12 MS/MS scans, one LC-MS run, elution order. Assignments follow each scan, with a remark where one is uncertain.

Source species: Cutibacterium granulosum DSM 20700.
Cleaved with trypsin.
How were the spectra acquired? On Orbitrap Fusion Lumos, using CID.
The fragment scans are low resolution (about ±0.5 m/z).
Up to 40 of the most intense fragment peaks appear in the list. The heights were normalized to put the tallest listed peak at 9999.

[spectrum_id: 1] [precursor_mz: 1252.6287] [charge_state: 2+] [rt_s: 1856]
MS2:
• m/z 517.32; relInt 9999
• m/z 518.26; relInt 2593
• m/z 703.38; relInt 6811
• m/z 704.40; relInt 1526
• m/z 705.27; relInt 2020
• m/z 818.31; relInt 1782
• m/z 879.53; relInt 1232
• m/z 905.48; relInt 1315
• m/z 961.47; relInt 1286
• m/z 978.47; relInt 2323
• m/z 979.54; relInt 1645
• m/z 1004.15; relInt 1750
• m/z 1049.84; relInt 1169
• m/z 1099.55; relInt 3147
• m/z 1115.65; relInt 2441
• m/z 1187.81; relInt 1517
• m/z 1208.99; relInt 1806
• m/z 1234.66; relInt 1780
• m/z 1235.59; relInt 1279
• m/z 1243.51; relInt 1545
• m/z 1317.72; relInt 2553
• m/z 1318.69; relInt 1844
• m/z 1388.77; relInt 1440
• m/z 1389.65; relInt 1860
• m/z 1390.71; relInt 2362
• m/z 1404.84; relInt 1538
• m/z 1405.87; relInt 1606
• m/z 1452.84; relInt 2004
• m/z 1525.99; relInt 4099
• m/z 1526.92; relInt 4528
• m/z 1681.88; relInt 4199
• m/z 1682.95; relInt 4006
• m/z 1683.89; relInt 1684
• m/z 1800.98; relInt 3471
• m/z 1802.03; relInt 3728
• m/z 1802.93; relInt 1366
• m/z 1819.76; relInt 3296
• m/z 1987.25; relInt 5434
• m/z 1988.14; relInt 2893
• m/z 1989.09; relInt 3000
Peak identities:
- y5, 517.32
- y7 +AD, 703.38
- y8 +D, 818.31
- y9 +S, 905.48
- y11 +GH, 1099.55
- y13 +AF, 1317.72
- y14 +A, 1388.77
- y15 +H, 1525.99
- y17 +GV, 1681.88
- b9, 879.53
- b10 +V, 978.47
- b11 +H, 1115.65
- b14 +AAF, 1404.84
- b18, 1800.98
- b20 +AD, 1987.25
- b10-NH3, 961.47
- parent-H2O^2, 1243.51
- y5 M+1, 518.26
- y7 M+1, 704.40
- b10 M+1, 979.54
- y13 M+1, 1318.69
- b14 M+1, 1405.87
- y15 M+1, 1526.92
- y17 M+1, 1682.95
- b18 M+1, 1802.03
- b20 M+1, 1988.14
Proposed peptide: AVQTLTAHGVHAAFGHSDADAGITR as its M+1 isotope (confidence 0.90)
Chemical formula: C107H167N35O35 | Monoisotopic mass: 2502.2364 Da | Neutral mass: 2503.243 Da (M+1 peak) | Order not shown by the fragments: A1-H8, A13-F14, G15-H16, A19-D20, A21-R25

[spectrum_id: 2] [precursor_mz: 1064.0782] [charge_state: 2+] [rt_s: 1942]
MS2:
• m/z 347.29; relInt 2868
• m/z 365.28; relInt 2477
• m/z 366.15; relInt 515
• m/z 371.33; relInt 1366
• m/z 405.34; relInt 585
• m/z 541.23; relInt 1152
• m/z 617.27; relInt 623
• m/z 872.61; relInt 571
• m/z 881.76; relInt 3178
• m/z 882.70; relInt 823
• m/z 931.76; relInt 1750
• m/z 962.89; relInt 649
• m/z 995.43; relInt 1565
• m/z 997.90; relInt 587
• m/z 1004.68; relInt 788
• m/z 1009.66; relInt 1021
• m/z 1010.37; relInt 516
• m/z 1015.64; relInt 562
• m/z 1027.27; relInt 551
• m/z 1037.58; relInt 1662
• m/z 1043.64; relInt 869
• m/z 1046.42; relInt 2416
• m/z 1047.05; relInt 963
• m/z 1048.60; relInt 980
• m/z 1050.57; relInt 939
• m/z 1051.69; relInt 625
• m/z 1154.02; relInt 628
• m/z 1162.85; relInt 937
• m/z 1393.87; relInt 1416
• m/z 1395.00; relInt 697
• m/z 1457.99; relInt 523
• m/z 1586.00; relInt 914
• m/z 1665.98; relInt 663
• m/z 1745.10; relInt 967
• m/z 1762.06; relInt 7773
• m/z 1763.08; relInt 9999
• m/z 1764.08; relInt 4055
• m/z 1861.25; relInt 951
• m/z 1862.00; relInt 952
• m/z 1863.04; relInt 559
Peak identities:
- y3 +PVR, 371.33
- y5 +GL, 541.23
- y12, 1393.87
- y16, 1762.06
- y16^2, 881.76
- y17 +V, 1861.25
- y18^2 +K, 995.43
- b3 +HKV, 365.28
- b14, 1586.00
- y16-NH3, 1745.10
- y16-H2O^2, 872.61
- b3-H2O, 347.29
- b3 M+1, 366.15
- y12 M+1, 1395.00
- y16 M+1, 1763.08
Proposed peptide: HKVPGTINTEHLEEGLPVR as its M+1 isotope (confidence 0.80); or anything else (confidence 0.20)
Neutral mass: 2126.142 Da (M+1 peak)

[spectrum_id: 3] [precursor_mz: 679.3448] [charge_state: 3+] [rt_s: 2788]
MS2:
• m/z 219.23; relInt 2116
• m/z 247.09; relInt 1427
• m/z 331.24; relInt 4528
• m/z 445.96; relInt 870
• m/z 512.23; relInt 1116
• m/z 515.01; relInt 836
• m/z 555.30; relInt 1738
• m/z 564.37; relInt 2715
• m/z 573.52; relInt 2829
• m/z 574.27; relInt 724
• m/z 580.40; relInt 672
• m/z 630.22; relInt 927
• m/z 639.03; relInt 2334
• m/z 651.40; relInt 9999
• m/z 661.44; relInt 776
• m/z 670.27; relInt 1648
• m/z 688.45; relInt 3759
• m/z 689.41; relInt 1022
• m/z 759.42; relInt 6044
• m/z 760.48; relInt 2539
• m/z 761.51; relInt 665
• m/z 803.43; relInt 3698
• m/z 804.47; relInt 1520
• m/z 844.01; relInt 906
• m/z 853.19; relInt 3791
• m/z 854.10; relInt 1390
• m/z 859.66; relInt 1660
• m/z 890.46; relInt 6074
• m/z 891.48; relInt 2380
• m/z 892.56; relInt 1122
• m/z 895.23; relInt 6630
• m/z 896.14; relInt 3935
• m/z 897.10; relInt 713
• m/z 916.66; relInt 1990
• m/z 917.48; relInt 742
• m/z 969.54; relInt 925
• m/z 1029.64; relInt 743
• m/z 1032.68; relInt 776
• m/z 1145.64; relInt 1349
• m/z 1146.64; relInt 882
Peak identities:
- y3 +SPK, 331.24
- y6 +DEL, 688.45
- y7 +A, 759.42
- y8 +M, 890.46
- y8^2, 445.96
- y16^2, 859.66
- y17^2 +A, 895.23
- b2 +VF, 247.09
- b10, 1032.68
- b11 +I, 1145.64
- b12^2 +M, 639.03
- b16^2, 853.19
- y5-H2O, 555.30
- b11-H2O^2, 564.37
- b16-H2O^2, 844.01
- a2, 219.23
- b11^2 or y16^3, 573.52
- y6 M+1, 689.41
- y7 M+1, 760.48
- y8 M+1, 891.48
- b11 M+1, 1146.64
Proposed peptide: VFAGDRPTTSIMADELSPK as its M+1 isotope (confidence 0.99)
Chemical formula: C88H143N23O30S | Monoisotopic mass: 2034.0092 Da | Protein match: Glucose-6-phosphate isomerase (pgi, A0A9X5R2Z1) | Protein's organism: Cutibacterium granulosum | Neutral mass: 2035.013 Da (M+1 peak) | Order not shown by the fragments: V1-F2, G4-S10, D14-L16, S17-K19

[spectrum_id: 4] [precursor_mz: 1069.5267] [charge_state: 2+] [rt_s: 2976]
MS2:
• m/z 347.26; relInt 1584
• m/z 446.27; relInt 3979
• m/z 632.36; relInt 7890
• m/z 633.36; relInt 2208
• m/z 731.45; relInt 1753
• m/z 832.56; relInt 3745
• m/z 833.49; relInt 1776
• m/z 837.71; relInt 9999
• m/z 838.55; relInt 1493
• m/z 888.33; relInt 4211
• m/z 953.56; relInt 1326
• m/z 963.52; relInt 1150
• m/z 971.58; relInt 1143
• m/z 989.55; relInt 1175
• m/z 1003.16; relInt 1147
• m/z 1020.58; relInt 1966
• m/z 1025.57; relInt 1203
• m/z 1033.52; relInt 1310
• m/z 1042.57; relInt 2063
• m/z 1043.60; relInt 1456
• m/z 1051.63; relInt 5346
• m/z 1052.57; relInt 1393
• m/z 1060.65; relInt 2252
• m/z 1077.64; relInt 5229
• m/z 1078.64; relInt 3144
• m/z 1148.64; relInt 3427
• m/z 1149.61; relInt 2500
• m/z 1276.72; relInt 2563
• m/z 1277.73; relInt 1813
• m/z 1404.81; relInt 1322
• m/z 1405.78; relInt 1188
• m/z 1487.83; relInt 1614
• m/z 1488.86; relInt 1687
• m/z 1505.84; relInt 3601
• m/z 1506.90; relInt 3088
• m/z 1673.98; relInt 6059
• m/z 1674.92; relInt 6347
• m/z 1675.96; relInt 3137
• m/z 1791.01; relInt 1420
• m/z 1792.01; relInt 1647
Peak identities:
- y3 +GDR, 347.26
- y4 +V, 446.27
- y7 +VSV, 731.45
- y8 +T, 832.56
- y9 +M, 963.52
- y10 +G, 1020.58
- y11 +G, 1077.64
- y12 +A, 1148.64
- y13 +Q, 1276.72
- y14 +Q, 1404.81
- y15 +T, 1505.84
- y17 +PA, 1673.98
- y17^2, 837.71
- y18^2 +T, 888.33
- b10, 989.55
- b19, 1791.01
- b10-H2O, 971.58
- b11-H2O, 1042.57
- b7 or y6, 632.36
- b16-H2O or y15-H2O, 1487.83
- b16-NH3 or y15-NH3, 1488.86
- y11 M+1, 1078.64
- y12 M+1, 1149.61
- y13 M+1, 1277.73
- y14 M+1, 1405.78
- y15 M+1, 1506.90
- y17 M+1, 1674.92
- b19 M+1, 1792.01
Proposed peptide: GSAFTPATQQAGGMTVSVVGDR as its M+1 isotope (confidence 0.99)
Chemical formula: C89H145N27O32S | Monoisotopic mass: 2136.0270 Da | Neutral mass: 2137.039 Da (M+1 peak) | Order not shown by the fragments: G1-F4, P6-A7, V16-V18, G20-R22

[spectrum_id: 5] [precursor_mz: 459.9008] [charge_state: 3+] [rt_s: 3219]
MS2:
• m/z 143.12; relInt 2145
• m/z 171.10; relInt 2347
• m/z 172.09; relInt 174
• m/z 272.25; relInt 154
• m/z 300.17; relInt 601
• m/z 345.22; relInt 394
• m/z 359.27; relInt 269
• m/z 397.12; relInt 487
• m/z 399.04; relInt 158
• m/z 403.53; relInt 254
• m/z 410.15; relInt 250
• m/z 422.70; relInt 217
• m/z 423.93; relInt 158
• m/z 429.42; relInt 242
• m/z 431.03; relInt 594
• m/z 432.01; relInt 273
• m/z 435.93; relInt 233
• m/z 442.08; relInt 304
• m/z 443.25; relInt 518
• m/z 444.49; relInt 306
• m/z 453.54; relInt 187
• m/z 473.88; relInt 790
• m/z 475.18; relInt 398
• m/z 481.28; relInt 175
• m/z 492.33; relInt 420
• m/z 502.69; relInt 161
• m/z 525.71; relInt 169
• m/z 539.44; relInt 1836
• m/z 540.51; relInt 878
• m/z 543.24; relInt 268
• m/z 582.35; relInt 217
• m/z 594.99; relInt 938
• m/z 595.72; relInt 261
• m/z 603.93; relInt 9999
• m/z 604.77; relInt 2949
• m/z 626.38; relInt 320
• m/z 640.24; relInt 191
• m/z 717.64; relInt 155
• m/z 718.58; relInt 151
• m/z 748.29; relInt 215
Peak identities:
- y3 +LGR, 345.22
- y4 +M[Oxidation], 492.33
- y8^2, 473.88
- y9^2 +M, 539.44
- y10^2 +E, 603.93
- b2 +GI, 171.10
- b3 +E, 300.17
- b8^2, 443.25
- y10-H2O^2, 594.99
- a2, 143.12
Proposed peptide: GIEMGHIFM[Oxidation]LGR as its M+1 isotope (confidence 0.85); or anything else (confidence 0.15)
Chemical formula: C60H97N17O16S2 | Monoisotopic mass: 1375.6741 Da | Protein match: Proline--tRNA ligase (proS, U1F940) | Protein's organism: Cutibacterium granulosum | Neutral mass: 1376.681 Da (M+1 peak) | Order not shown by the fragments: G1-I2, G5-F8, L10-R12

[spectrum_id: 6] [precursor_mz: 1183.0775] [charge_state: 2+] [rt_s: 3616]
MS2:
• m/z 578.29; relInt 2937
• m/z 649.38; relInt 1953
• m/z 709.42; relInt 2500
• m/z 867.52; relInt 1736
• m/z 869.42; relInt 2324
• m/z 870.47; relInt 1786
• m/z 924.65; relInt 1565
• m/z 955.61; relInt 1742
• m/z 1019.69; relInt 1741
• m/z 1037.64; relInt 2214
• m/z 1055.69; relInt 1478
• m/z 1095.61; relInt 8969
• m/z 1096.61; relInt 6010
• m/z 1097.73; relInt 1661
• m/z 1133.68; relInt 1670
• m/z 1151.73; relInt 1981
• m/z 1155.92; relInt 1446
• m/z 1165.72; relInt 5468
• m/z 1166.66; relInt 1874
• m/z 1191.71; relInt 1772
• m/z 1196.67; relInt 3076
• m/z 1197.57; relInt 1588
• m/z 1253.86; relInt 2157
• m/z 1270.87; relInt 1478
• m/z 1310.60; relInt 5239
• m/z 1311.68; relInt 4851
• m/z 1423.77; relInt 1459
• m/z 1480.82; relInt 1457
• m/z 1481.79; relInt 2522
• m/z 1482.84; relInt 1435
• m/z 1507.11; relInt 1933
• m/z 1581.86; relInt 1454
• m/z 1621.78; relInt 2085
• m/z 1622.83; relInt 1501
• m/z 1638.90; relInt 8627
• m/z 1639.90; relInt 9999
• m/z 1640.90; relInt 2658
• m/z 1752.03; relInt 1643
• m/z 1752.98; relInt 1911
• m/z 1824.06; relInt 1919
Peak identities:
- y5, 578.29
- y6 +A, 649.38
- y8 +GY, 869.42
- y10 +PE, 1095.61
- y11 +T, 1196.67
- y12 +N, 1310.60
- y13 +I, 1423.77
- y14 +G, 1480.82
- y15 +T, 1581.86
- y16 +G, 1638.90
- y17 +I, 1752.03
- y21^2, 1019.69
- y23^2 +N[Deamidated]L, 1133.68
- b12, 1055.69
- y16-NH3, 1621.78
- b8-H2O, 709.42
- b10-H2O, 867.52
- b11-H2O, 924.65
- b12-H2O, 1037.64
- b13-H2O, 1151.73
- y10 M+1, 1096.61
- y11 M+1, 1197.57
- y12 M+1, 1311.68
- y16-NH3 M+1, 1622.83
- y16 M+1, 1639.90
- y17 M+1, 1752.98
Proposed peptide: VN[Deamidated]LGGTAIGTGINTPEGYAATAC[Carbamidomethyl]R (confidence 0.80); or anything else (confidence 0.20)
Neutral mass: 2364.140 Da

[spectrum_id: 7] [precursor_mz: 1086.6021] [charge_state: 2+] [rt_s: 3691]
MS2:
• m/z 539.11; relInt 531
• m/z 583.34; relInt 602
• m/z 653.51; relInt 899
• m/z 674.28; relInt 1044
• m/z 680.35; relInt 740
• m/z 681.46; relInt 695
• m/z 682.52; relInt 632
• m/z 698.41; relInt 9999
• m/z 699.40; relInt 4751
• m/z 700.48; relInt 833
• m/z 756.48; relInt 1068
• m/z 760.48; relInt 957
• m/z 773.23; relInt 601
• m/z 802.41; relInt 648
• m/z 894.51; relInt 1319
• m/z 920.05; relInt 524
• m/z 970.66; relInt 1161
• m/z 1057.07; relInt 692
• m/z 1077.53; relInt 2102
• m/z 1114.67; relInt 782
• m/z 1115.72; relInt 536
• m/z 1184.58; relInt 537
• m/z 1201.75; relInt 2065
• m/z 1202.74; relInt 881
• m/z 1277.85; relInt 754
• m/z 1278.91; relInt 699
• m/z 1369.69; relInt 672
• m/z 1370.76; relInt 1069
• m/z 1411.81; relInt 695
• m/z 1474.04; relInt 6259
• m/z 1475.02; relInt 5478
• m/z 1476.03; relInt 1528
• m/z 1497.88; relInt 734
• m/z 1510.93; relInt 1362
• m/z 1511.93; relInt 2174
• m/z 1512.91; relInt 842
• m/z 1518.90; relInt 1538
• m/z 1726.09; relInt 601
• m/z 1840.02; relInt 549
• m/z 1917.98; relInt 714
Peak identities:
- y7, 760.48
- y9 +PL, 970.66
- y12 +YGS, 1277.85
- y14 +PV, 1474.04
- y18, 1917.98
- b5, 583.34
- b6 +D, 698.41
- b8 +PV, 894.51
- b11 +YGS, 1201.75
- b13 +PL, 1411.81
- b14 +V, 1510.93
- b16 +SQ, 1726.09
- b17^2 +L, 920.05
- b6-H2O, 680.35
- b11-NH3, 1184.58
- b6 M+1, 699.40
- b11 M+1, 1202.74
- y12 M+1, 1278.91
- y14 M+1, 1475.02
Proposed peptide: RPVMVDPVYGSPLVSQLVSK as its M+1 isotope (confidence 0.99)
Chemical formula: C98H163N25O28S | Monoisotopic mass: 2170.1820 Da | Protein match: Small ribosomal subunit protein uS7 (rpsG, U1F6Y1) | Protein's organism: Cutibacterium granulosum | Neutral mass: 2171.190 Da (M+1 peak) | Order not shown by the fragments: R1-P2, V3-V5, P7-V8, Y9-S11, P12-L13, S15-Q16, V18-K20

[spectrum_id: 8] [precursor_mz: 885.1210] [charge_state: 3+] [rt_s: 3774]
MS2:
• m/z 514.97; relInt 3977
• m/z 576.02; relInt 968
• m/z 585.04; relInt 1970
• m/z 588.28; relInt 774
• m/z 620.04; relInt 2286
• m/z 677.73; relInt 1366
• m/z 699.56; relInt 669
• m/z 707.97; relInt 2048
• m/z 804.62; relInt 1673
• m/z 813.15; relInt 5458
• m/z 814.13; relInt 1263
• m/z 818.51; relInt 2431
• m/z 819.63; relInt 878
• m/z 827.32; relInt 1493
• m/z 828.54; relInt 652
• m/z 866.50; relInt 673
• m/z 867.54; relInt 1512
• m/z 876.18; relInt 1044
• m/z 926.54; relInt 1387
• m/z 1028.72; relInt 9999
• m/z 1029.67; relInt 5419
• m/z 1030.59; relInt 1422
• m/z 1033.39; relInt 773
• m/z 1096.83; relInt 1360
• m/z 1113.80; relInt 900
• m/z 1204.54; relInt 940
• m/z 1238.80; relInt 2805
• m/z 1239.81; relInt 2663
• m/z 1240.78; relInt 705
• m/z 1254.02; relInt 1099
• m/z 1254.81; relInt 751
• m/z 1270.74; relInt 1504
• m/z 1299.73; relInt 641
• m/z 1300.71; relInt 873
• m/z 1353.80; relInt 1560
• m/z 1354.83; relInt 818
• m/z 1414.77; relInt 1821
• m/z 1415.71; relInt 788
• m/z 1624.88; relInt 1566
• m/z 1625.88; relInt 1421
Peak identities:
- y7, 818.51
- y9 +PL, 1028.72
- y9^2, 514.97
- y11 +PI, 1238.80
- y11^2, 620.04
- y12 +D, 1353.80
- y12^2, 677.73
- b9, 926.54
- b12^2 +GNA, 585.04
- b13 +M, 1299.73
- b14 +D, 1414.77
- b14^2, 707.97
- b16 +PI, 1624.88
- b16^2, 813.15
- b23^2, 1204.54
- b24^2 +V, 1254.02
- b12-H2O^2, 576.02
- y7 M+1, 819.63
- y9 M+1, 1029.67
- y11 M+1, 1239.81
- y12 M+1, 1354.83
- b14 M+1, 1415.71
- b16 M+1, 1625.88
Proposed peptide: HTPSVTGFVGNAMDPIPLTQDEVVK as its M+1 isotope (confidence 0.85); or anything else (confidence 0.15)
Chemical formula: C117H186N30O38S | Monoisotopic mass: 2651.3265 Da | Protein match: Transcription termination/antitermination protein NusG (nusG, U1EU03) | Protein's organism: Cutibacterium granulosum | Neutral mass: 2652.341 Da (M+1 peak) | Order not shown by the fragments: H1-V9, G10-A12, P15-I16, P17-L18, T19-V23

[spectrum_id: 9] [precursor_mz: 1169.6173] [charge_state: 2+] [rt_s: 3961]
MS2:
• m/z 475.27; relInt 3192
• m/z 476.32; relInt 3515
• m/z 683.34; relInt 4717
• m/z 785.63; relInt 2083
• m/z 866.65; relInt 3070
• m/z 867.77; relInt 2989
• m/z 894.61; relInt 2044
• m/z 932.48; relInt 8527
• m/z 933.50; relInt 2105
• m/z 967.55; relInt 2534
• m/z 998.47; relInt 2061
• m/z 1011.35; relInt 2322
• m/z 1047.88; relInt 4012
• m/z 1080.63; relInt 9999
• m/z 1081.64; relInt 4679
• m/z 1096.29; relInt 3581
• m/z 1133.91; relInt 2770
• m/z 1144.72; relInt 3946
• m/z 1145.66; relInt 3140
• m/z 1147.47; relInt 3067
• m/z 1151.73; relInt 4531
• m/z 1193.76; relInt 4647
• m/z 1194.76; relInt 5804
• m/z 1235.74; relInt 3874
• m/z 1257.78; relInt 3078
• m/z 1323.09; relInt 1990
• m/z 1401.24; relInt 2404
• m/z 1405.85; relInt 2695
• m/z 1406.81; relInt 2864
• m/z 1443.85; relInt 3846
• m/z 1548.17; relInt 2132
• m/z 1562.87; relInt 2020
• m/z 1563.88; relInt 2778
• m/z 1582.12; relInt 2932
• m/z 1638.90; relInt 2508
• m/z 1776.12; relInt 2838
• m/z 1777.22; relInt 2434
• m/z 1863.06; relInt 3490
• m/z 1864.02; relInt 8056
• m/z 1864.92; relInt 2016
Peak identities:
- y5, 475.27
- y8 +RWD, 932.48
- y10 +PD, 1144.72
- y11 +L, 1257.78
- y12 +W, 1443.85
- b9, 894.61
- b10 +W, 1080.63
- b11 +L, 1193.76
- b13 +PD, 1405.85
- b16 +RWD, 1863.06
- b20^2, 1096.29
- y13-H2O, 1562.87
- y13-NH3, 1563.88
- y8 M+1, 933.50
- b10 M+1, 1081.64
- y10 M+1, 1145.66
- b13 M+1, 1406.81
Proposed peptide: MLAGLLTGHWLPDRWDGTAVK as its M+1 isotope (confidence 0.90)
Chemical formula: C107H165N29O28S | Monoisotopic mass: 2336.2100 Da | Protein match: Phenylalanine--tRNA ligase beta subunit (pheT, A0A9X5LWX0) | Protein's organism: Cutibacterium granulosum | Neutral mass: 2337.220 Da (M+1 peak) | Order not shown by the fragments: M1-H9, P12-D13, R14-D16, G17-V20

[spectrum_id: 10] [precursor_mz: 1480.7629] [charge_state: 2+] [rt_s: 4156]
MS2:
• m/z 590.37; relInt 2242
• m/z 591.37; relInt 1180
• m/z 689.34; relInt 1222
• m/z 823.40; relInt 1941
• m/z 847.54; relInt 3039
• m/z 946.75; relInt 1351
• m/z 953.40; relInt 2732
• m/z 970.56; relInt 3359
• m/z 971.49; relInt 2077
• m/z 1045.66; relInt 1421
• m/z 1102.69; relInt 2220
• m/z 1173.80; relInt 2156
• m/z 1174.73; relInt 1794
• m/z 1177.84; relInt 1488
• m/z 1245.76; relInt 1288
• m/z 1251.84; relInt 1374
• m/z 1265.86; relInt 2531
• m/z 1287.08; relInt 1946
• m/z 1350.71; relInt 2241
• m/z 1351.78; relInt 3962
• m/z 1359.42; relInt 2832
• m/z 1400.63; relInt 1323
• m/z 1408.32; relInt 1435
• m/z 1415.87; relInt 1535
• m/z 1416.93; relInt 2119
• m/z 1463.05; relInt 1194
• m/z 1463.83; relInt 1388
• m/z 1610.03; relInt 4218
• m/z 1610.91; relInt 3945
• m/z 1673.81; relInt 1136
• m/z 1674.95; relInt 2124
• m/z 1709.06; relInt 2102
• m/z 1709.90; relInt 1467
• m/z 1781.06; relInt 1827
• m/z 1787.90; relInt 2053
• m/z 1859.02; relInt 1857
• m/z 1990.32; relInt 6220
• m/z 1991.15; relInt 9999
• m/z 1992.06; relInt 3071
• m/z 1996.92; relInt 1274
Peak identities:
- y6, 590.37
- y7 +V, 689.34
- y9 +SA, 847.54
- y10 +V, 946.75
- y11 +V, 1045.66
- y12 +G, 1102.69
- y13 +A, 1173.80
- y14 +I, 1287.08
- y15 +E, 1415.87
- y17 +GH, 1610.03
- y18 +V, 1709.06
- y21 +PLA, 1990.32
- y26^2, 1265.86
- b7, 823.40
- b8 +F, 970.56
- b11 +PLA, 1251.84
- b12 +V, 1350.71
- b15 +GHE, 1673.81
- b8-NH3, 953.40
- b8 M+1, 971.49
- y13 M+1, 1174.73
- y17 M+1, 1610.91
- y18 M+1, 1709.90
Proposed peptide: NEWGQAHFPLAVGHEIAGVVSAVGEGVTK as its M+1 isotope (confidence 0.90); or N[Deamidated]EWGQAHFPLAVGHEIAGVVSAVGEGVTK (confidence 0.05)
A deamidated peptide is hard to tell from a heavier isotope of the unmodified one.
Chemical formula: C133H203N37O40 | Monoisotopic mass: 2958.4988 Da | Protein match: alcohol dehydrogenase (NADP(+)) (L860_04660, A0A9X5LUL4) | Protein's organism: Cutibacterium granulosum | Neutral mass: 2959.511 Da (M+1 peak) | Order not shown by the fragments: N1-W3, G4-H7, P9-A11, G13-H14, S21-A22, G24-K29

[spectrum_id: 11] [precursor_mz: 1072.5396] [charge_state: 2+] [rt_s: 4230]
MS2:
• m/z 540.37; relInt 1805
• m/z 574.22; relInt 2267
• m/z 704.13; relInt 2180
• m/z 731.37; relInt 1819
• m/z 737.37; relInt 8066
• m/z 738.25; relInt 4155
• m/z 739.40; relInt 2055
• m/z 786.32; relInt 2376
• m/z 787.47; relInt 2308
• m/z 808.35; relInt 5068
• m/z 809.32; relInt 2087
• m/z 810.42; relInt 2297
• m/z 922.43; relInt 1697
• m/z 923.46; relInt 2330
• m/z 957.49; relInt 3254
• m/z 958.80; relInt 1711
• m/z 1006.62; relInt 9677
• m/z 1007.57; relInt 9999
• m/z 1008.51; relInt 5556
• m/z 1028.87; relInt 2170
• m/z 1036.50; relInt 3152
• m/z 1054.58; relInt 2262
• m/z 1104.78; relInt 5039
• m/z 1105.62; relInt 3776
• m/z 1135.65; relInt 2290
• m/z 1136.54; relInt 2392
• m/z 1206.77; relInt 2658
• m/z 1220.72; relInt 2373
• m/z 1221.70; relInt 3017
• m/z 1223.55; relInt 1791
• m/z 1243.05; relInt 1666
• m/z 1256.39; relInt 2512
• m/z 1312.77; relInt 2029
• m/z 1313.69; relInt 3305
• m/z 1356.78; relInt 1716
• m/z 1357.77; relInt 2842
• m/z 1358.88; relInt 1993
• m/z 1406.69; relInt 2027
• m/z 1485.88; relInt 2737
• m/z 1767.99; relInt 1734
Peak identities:
- y10, 1220.72
- y11 +H, 1357.77
- y17^2, 1006.62
- b7, 786.32
- b8 +H, 923.46
- b10 +PD, 1135.65
- b5-H2O, 540.37
- y11 M+1, 1358.88
Proposed peptide: MVVLDIDHPDIEEFIETK as its M+1 isotope (confidence 0.60); or anything else (confidence 0.40)
Neutral mass: 2143.065 Da (M+1 peak)

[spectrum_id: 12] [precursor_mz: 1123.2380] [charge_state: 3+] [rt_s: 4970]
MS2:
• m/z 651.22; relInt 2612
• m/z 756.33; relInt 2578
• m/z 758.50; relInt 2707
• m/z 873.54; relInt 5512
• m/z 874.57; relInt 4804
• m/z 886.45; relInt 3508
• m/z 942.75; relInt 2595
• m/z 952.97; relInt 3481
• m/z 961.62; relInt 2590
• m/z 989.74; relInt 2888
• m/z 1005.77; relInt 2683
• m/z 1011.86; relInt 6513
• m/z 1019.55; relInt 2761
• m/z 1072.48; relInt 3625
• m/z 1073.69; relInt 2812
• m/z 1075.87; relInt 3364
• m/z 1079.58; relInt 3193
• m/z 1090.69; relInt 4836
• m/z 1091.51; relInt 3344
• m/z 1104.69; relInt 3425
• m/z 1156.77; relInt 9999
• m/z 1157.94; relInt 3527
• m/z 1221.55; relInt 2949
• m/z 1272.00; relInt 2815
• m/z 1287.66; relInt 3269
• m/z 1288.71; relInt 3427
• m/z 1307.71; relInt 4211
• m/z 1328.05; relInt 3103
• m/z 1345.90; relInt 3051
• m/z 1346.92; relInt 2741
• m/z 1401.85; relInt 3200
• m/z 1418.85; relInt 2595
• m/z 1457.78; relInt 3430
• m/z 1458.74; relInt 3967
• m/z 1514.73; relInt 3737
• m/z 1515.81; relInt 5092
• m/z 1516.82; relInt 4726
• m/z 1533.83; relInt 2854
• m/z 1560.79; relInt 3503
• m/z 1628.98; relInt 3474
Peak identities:
- y9, 873.54
- y12 +PSV, 1156.77
- y15 +TSN, 1458.74
- y20^2, 1011.86
- y26^2, 1288.71
- b11, 1090.69
- b14 +AAI, 1345.90
- b16 +TS, 1533.83
- b20^2, 1005.77
- b16-H2O, 1515.81
- a15, 1418.85
- b11 M+1, 1091.51
- y12 M+1, 1157.94
- b14 M+1, 1346.92
- b16-H2O M+1, 1516.82
Proposed peptide: SFELAN[Deamidated]GAVTVAAITSC[Carbamidomethyl]TNTSNPSVMIAAGLVAK as its M+1 isotope (confidence 0.40); or SFELAN[Deamidated]GAVTVAAITSC[Carbamidomethyl]TN[Deamidated]TSNPSVMIAAGLVAK (confidence 0.10); or SFELAN[Deamidated]GAVTVAAITSC[Carbamidomethyl]TNTSN[Deamidated]PSVMIAAGLVAK (confidence 0.05); or anything else (confidence 0.45)
Neutral mass: 3366.692 Da (M+1 peak)